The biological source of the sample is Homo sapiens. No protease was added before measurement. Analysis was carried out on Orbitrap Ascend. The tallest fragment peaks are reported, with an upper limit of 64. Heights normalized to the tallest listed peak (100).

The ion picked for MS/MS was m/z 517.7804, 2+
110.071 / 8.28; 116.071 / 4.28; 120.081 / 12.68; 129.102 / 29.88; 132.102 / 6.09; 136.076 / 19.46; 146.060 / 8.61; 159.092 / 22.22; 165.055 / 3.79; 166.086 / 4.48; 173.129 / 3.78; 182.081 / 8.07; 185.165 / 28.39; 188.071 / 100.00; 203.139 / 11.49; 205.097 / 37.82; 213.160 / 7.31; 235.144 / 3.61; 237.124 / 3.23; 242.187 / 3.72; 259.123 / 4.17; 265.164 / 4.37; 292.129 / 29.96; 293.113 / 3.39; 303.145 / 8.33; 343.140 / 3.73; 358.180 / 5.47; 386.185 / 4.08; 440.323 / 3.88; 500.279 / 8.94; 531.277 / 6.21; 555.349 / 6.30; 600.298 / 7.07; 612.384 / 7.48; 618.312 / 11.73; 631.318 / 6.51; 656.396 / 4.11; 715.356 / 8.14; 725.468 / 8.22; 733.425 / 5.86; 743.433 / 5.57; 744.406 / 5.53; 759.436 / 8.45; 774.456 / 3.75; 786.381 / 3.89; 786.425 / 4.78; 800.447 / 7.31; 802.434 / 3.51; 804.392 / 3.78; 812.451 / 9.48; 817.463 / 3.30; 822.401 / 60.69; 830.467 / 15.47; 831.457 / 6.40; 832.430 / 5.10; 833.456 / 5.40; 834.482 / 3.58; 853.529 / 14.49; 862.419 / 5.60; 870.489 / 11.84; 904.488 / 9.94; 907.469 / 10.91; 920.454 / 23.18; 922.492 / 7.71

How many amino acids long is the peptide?
Residues: 9.

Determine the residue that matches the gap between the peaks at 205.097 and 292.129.
Peak-to-peak difference 87.032; matches serine (S), residue mass 87.032.

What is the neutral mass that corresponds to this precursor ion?
Evaluating 2 × (m/z − 1.00728) gives 1033.546 Da.

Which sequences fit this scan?
1. LVKVDTSSW (prob. 0.99)

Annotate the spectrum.
m/z 159.092: imm. W
m/z 185.165: a2+
m/z 205.097: y1+
m/z 213.160: b2+
m/z 292.129: y2+
m/z 440.323: b4+
m/z 555.349: b5+
m/z 656.396: b6+
m/z 743.433: b7+
m/z 804.392: y7-H2O+
m/z 812.451: b8-H2O+
m/z 822.401: y7+
m/z 830.467: b8+

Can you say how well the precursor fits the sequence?
+1.8 ppm, based on a calculated m/z of 517.7795.